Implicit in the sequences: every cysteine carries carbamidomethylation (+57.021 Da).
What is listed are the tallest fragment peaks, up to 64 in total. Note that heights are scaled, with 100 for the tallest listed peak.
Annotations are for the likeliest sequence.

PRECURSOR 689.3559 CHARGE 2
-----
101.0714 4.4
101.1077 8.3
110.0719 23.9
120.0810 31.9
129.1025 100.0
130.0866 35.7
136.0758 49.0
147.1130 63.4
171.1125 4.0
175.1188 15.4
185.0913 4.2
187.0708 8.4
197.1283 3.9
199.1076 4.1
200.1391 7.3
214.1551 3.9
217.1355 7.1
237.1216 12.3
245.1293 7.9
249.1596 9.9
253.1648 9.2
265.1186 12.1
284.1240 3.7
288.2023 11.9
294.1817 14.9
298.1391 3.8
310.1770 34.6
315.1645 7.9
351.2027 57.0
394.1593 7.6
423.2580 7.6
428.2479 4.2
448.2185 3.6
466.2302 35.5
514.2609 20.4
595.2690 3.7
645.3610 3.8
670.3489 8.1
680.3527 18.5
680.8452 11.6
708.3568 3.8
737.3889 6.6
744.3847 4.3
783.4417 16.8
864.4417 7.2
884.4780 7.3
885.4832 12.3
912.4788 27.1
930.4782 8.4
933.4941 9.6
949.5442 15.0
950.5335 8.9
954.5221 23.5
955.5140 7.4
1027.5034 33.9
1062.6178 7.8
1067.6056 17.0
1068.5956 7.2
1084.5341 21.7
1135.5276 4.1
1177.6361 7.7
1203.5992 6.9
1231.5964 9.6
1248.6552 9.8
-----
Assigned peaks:
| m/z | ion |
|---|---|
| 147.1130 | y1 |
| 294.1817 | y2 |
| 351.2027 | y3 |
| 466.2302 | y4 |
| 595.2690 | y5 |
| 708.3568 | y6 |
| 864.4417 | y8 |
| 514.2609 | b4 |
| 670.3489 | b6 |
| 783.4417 | b7 |
| 912.4788 | b8 |
| 1027.5034 | b9 |
| 1084.5341 | b10 |
| 1231.5964 | b11 |
| 129.1025 | y1-H2O |
| 130.0866 | y1-NH3 |
| 448.2185 | y4-H2O |
| 253.1648 | b2-NH3 |
| 884.4780 | a8 |
| 1203.5992 | a11 |
| 680.3527 | p-H2O(2+) |
| 680.8452 | p-NH3(2+) |
| 101.1077 | Imm-K |
| 120.0810 | Imm-F |
Peptide candidates:
#1 IREDGVLEN[+0.9840]GFK (firm, 99%)
Mods: deamidation on N9
Chemical formula: C60H96N16O21
Monoisotopic mass: 1376.6936 Da
Error: +2.6 ppm
Intensity explained: 57%
Backbone bonds with an ion: 7 of 11
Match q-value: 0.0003
Source protein: aspartate-semialdehyde dehydrogenase (asd, Q1D7W5)
Taxon: Myxococcus xanthus

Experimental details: The sample was prepared from Myxococcus xanthus DK 1622. Experimental condition: strain: DK1622 derivative. The protein sample was treated with trypsin for digestion. Which instrument? Q Exactive.